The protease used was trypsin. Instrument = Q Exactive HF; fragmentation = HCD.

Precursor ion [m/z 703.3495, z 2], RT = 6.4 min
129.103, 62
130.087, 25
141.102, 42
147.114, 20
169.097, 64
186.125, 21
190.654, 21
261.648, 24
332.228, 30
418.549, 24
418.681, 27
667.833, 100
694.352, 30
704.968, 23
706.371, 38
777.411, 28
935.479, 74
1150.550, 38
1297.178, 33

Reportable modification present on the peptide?
Modifications to report: none.

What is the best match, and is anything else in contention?
APSSQGTASASEGKK
Est. probability: 99%

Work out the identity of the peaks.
{"129.103": "y1-H2O", "130.087": "y1-NH3", "141.102": "a2", "147.114": "y1", "169.097": "b2", "186.125": "internal GK", "332.228": "y3", "667.833": "y14²⁺", "694.352": "parent-H2O²⁺", "706.371": "y7", "777.411": "y8", "935.479": "y10", "1150.550": "y12"}